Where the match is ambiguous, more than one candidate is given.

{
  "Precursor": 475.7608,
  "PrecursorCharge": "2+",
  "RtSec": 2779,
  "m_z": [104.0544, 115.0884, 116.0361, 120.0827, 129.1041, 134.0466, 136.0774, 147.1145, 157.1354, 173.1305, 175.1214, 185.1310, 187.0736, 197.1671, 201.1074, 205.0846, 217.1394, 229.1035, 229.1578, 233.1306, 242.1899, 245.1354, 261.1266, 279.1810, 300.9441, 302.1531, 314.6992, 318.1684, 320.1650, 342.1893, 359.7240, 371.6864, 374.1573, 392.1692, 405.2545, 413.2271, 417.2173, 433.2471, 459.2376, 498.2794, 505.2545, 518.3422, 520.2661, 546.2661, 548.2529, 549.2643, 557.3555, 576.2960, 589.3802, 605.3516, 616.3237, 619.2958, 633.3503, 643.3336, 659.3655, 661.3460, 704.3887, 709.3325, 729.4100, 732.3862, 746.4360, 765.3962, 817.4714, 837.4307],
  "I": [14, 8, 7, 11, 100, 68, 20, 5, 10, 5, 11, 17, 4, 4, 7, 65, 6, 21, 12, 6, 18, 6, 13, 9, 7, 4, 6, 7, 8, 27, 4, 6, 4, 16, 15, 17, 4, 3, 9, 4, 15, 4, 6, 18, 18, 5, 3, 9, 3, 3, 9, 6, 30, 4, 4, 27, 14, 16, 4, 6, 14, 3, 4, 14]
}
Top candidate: IKYPMLAD
ID confidence: very strong, 99%
Molecular formula: C44H71N9O12S | Monoisotopic mass: 949.4943 Da | Share of listed intensity explained: 50% | Cleavages seen: 6 of 7 | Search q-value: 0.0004 | Specificity: one end was not made by the enzyme | Order not fixed by the main ion series: P4-M5
Ion assignments: 104.0544 -> M immonium; 116.0361 -> y1-18; 134.0466 -> y1; 136.0774 -> Y immonium; 187.0736 -> y2-18; 205.0846 -> y2; 242.1899 -> b2; 318.1684 -> y3; 342.1893 -> internal-PML; 392.1692 -> internal-YPM; 405.2545 -> b3; 413.2271 -> internal-PMLA; 505.2545 -> internal-YPML; 520.2661 -> internal-KYPM; 546.2661 -> y5; 605.3516 -> a5; 616.3237 -> b5-17; 633.3503 -> b5; 709.3325 -> y6; 729.4100 -> b6-17; 746.4360 -> b6; 817.4714 -> b7; 837.4307 -> y7

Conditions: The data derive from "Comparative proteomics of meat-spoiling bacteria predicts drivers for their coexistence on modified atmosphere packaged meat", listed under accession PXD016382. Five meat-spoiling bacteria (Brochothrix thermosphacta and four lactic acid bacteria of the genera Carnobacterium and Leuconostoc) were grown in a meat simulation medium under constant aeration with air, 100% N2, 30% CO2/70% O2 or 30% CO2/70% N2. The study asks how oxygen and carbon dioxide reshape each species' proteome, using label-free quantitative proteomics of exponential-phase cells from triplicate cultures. Sample conditions: material: bacterial cells; medium: meat simulation medium; time: exponential growth phase. The protease used was trypsin. The instrument in this experiment was Q Exactive HF-X; ions were fragmented by HCD.